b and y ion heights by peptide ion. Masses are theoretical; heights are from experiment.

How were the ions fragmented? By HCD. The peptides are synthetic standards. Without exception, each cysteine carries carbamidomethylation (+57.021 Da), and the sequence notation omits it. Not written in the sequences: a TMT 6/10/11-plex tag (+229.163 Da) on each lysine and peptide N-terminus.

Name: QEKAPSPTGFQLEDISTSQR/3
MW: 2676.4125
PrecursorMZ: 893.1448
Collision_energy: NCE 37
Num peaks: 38
120.081 9 imm. F
175.119 42 y1+
303.178 8 y2+
358.229 28 b1+
390.210 9 y3+
422.768 43 b3++
458.287 83 b4++
487.271 28 b2+
491.257 9 y4+
506.813 17 b5++
550.329 92 b6++
578.289 32 y5+
598.856 8 b7++
649.379 38 b8++
677.890 49 b9++
691.373 100 y6+
751.424 42 b10++
789.892 4 y14++
806.400 36 y7+
815.454 55 b11++
844.529 21 b3+
871.996 9 b12++
915.566 26 b4+
935.443 34 y8+
994.030 25 b14++
1048.527 30 y9+
1050.573 8 b15++
1096.081 4 y18++
1099.651 11 b6+
1160.603 6 y19++
1176.585 13 y10+
1252.158 6 b19++
1323.654 6 y11+
1380.675 11 y12+
1481.723 4 y13+
1501.842 2 b10+
1578.776 6 y14+
1762.861 4 y16+

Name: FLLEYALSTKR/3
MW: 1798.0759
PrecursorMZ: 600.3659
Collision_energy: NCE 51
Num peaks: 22
175.119 54 y1+
266.692 1 y2++
317.216 1 y3++
360.732 2 y4++
377.239 100 b1+
417.274 2 y5++
490.323 100 b2+
532.377 4 y2+
534.324 2 y7++
603.407 63 b3+
633.424 3 y3+
720.457 6 y4+
732.449 86 b4+
833.541 5 y5+
895.513 16 b5+
904.578 6 y6+
966.550 7 b6+
1067.641 6 y7+
1079.634 1 b7+
1196.684 5 y8+
1267.714 2 b9+
1309.768 3 y9+

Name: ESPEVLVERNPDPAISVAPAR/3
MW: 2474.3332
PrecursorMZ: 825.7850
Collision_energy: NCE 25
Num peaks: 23
175.119 2 y1+
343.209 1 y3+
359.213 4 b1+
446.245 2 b2+
634.856 4 b9++
672.340 3 b4+
682.376 6 y13++
691.878 3 b10++
771.409 3 b5+
797.917 100 b12++
881.520 61 y9+
881.962 1 b14++
884.493 2 b6+
902.507 3 y17++
938.504 2 b15++
983.561 1 b7+
1015.555 2 y19++
1059.071 5 y20++
1067.073 3 b18++
1093.600 3 y11+
1112.604 2 b8+
1151.118 2 b20++
1207.643 2 y12+

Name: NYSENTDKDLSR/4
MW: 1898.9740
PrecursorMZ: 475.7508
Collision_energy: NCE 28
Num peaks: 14
175.119 4 y1+
262.151 4 y2+
375.235 10 y3+
393.217 2 y8+++
424.264 11 y5++
481.777 17 y6++
490.262 4 y4+
507.276 52 b2+
532.301 30 y7++
589.322 100 y8++
594.308 6 b3+
653.844 36 y9++
697.360 66 y10++
723.351 3 b4+

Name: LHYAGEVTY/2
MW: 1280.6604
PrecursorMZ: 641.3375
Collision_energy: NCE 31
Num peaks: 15
182.081 8 y1+
283.129 18 y2+
343.254 3 b1+
357.710 13 b4++
386.221 18 b5++
450.742 100 b6++
480.313 19 b2+
500.277 18 b7++
550.801 5 b8++
643.377 12 b3+
714.414 12 b4+
771.435 7 b5+
900.478 39 b6+
999.546 13 b7+
1100.594 1 b8+

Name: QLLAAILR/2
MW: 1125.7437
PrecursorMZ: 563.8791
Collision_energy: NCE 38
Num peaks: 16
175.119 100 y1+
272.184 3 y5++
288.203 7 y2+
328.726 3 y6++
358.229 40 b1+
401.287 2 y3+
471.313 20 b2+
472.324 7 y4+
543.361 11 y5+
584.397 15 b3+
655.434 21 b4+
656.445 15 y6+
726.471 38 b5+
769.529 14 y7+
839.555 16 b6+
952.639 5 b7+

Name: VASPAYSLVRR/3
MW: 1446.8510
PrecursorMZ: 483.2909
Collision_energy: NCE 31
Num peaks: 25
166.114 2 y2++
175.119 90 y1+
215.648 2 y3++
272.190 5 y4++
315.706 14 y5++
329.239 12 b1+
331.220 7 y2+
397.238 24 y6++
400.276 14 b2+
430.288 14 y3+
481.283 13 y8++
487.308 66 b3+
524.799 7 y9++
543.373 8 y4+
560.317 31 y10++
630.405 23 y5+
637.377 78 b10++
655.398 100 b5+
793.468 10 y6+
818.461 12 b6+
864.505 5 y7+
905.493 14 b7+
961.558 5 y8+
1018.577 5 b8+
1117.646 4 b9+

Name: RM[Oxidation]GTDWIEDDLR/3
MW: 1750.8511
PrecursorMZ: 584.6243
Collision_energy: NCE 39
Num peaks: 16
175.119 19 y1+
193.639 2 b1++
288.203 100 y2+
386.271 1 b1+
403.230 9 y3+
403.705 15 b5++
496.745 3 b6++
518.257 4 y4+
553.287 1 b7++
647.299 12 y5+
675.321 1 b9++
732.835 3 b10++
760.384 5 y6+
789.377 2 b11++
946.463 8 y7+
1061.490 1 y8+

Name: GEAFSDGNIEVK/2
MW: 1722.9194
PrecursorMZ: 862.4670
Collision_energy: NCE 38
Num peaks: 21
287.192 24 b1+
376.276 100 y1+
416.234 70 b2+
475.344 52 y2+
487.271 46 b3+
604.387 25 y3+
634.340 26 b4+
717.471 9 y4+
721.372 10 b5+
831.514 3 y5+
836.399 45 b6+
888.535 26 y6+
893.420 9 b7+
1003.562 5 y7+
1007.463 30 b8+
1090.594 8 y8+
1120.547 9 b9+
1237.663 3 y9+
1249.590 15 b10+
1308.700 3 y10+
1348.658 4 b11+

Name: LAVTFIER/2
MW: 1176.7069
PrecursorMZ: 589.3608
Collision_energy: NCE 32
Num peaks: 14
175.119 100 y1+
304.162 5 y2+
343.254 33 b1+
414.291 25 b2+
417.246 3 y3+
513.360 21 b3+
564.314 3 y4+
614.407 34 b4+
665.362 9 y5+
761.476 37 b5+
764.430 7 y6+
835.467 25 y7+
874.560 13 b6+
1003.603 14 b7+

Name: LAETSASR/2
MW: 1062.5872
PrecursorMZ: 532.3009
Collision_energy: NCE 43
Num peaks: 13
175.119 100 y1+
262.151 9 y2+
333.188 6 y3+
343.254 50 b1+
414.291 39 b2+
420.220 11 y4+
521.268 46 y5+
543.334 57 b3+
644.382 36 b4+
650.310 15 y6+
721.348 51 y7+
731.414 54 b5+
802.451 24 b6+

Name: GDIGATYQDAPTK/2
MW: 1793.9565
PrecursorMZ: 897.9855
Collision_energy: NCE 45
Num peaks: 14
287.192 13 b1+
376.276 25 y1+
402.219 100 b2+
477.323 8 y2+
515.303 14 b3+
572.324 31 b4+
574.376 26 y3+
643.361 23 b5+
645.413 17 y4+
744.409 12 b6+
760.440 2 y5+
907.472 2 b7+
1035.531 1 b8+
1150.558 6 b9+